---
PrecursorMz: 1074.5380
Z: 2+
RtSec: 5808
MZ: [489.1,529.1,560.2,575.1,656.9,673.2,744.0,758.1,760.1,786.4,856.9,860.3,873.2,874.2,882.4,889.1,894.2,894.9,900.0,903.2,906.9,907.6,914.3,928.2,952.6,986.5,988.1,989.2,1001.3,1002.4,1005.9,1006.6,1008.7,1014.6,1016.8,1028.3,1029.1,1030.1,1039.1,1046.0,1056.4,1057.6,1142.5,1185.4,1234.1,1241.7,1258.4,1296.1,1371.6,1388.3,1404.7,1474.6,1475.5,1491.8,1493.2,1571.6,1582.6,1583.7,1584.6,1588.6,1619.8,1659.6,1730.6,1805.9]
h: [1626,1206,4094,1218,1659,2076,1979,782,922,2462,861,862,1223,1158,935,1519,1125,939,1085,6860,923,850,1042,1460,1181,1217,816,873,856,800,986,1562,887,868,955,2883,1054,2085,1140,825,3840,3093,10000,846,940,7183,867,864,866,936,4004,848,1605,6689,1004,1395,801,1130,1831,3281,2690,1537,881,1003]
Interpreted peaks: 489.1 [y5] | 529.1 [b4] | 560.2 [y6] | 656.9 [b5] | 673.2 [y7] | 744.0 [b6] | 786.4 [y8] | 903.2 [y16++] | 914.3 [y9] | 989.2 [b8-NH3] | 1006.6 [b8] | 1016.8 [y18++] | 1028.3 [y10] | 1029.1 [y10 isotope] | 1142.5 [y11] | 1241.7 [y12] | 1404.7 [y13] | 1474.6 [y14-NH3] | 1475.5 [b12] | 1491.8 [y14] | 1571.6 [b13-NH3] | 1588.6 [b13] | 1619.8 [y15] | 1659.6 [b14] | 1730.6 [b15] | 1805.9 [y16]
Rank 1: DQVWQSYVNNQLIAAEAAK
Match confidence: near certain, 99%
Monoisotopic mass: 2147.0647 Da | Share of listed intensity explained: 62% | Bonds covered: 14 of 18 | Observed mass: 2147.061 Da

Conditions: For digestion, trypsin was used. The fragmentation method was CID, and the measurements were made on Orbitrap Fusion Lumos. Fragments were measured at unit resolution, so match them within 0.5 m/z.